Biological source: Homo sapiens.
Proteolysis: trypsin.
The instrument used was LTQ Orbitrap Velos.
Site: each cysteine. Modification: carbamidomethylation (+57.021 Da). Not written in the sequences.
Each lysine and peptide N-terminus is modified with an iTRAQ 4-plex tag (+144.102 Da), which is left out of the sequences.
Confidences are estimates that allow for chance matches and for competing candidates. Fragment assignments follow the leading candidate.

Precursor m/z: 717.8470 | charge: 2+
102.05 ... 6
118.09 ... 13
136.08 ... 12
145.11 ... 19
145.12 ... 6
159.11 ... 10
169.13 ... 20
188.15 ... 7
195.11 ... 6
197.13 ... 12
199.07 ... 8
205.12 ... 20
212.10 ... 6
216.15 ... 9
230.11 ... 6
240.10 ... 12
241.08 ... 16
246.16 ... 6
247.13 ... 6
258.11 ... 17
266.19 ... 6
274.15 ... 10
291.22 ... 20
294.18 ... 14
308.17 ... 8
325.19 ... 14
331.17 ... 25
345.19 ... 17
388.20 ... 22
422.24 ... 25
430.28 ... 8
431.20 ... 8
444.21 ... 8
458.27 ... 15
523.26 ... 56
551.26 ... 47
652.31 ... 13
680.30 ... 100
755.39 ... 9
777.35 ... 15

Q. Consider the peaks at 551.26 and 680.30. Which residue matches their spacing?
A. The difference is 129.04, which corresponds to glutamate (E), residue mass 129.04.

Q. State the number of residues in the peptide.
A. The peptide has 12 residues.

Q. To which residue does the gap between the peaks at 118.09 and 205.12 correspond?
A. The spacing of 87.03 matches serine (S), whose residue mass is 87.03.

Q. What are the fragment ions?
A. 102.05: imm(E), 118.09: y1, 136.08: imm(Y), 169.13: int. PV-28, 188.15: a1, 195.11: int. PP, 197.13: int. PV, 205.12: y2, 216.15: b1, 230.11: int. QE-28, 240.10: int. QE-18, 258.11: int. QE, 294.18: int. PPV, 325.19: int. PVQ, 331.17: b2, 388.20: b3, 422.24: int. PPVQ, 444.21: y4-18, 523.26: a4, 551.26: b4, 652.31: a5, 680.30: b5, 755.39: y7, 777.35: b6

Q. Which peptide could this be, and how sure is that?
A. ADGYEPPVQESV - 0.99